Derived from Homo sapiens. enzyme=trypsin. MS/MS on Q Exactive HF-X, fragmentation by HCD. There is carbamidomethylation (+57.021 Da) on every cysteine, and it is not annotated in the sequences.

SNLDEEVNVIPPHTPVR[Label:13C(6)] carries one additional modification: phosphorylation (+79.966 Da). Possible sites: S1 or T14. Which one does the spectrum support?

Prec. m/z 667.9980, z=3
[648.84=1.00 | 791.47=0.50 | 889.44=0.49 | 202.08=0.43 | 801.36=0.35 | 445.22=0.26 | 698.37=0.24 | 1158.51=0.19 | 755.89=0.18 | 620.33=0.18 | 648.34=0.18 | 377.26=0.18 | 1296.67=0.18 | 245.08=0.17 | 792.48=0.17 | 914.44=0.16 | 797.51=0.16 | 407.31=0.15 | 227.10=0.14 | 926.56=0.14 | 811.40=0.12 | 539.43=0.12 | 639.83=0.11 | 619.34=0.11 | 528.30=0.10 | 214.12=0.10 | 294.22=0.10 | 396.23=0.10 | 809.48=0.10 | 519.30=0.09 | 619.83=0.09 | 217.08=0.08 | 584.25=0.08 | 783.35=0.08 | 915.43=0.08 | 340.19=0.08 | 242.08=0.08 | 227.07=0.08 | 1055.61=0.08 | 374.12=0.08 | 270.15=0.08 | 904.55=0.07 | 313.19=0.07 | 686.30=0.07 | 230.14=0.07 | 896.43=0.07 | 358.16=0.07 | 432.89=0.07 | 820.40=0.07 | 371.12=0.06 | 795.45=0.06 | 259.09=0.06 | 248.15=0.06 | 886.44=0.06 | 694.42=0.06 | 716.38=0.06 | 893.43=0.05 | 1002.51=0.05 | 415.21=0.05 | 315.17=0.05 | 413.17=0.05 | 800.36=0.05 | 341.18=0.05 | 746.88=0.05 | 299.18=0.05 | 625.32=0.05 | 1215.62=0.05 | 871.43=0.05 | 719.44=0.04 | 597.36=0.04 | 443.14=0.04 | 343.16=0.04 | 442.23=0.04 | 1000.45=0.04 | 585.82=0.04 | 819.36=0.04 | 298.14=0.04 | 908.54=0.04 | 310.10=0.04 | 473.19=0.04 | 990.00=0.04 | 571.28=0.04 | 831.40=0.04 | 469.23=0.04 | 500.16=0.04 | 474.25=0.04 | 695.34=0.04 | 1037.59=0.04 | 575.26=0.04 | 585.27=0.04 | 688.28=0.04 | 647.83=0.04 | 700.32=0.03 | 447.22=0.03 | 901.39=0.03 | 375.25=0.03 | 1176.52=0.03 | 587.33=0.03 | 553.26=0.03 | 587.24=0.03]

The modification must be on T14, not on S1, to fit b2 at 202.08, y7^2+ at 445.22 and y7 at 889.44. Modified at T14: SNLDEEVNVIPPHT[Phospho]PVR[Label:13C(6)].

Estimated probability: 99%
Interpreted peaks: 377.26 [y3] | 695.34 [y5] | 889.44 [y7] | 445.22 [y7^2+] | 1002.51 [y8] | 1215.62 [y10] | 202.08 [b2] | 315.17 [b3] | 688.28 [b6] | 901.39 [b8] | 1000.45 [b9] | 597.36 [y5-H3PO4] | 299.18 [y5-H3PO4^2+] | 694.42 [y6-H3PO4] | 791.47 [y7-H3PO4] | 871.43 [y7-H2O] | 396.23 [y7-H3PO4^2+] | 904.55 [y8-H3PO4] | 1296.67 [y11-H2O] | 648.84 [y11-H2O^2+] | 298.14 [b3-NH3] | 413.17 [b4-NH3] | 313.19 [VNV internal] | 343.16 [NLD internal] | 358.16 [LDE internal] | 374.12 [DEE internal] | 442.23 [EVNV internal] | 473.19 [DEEV internal]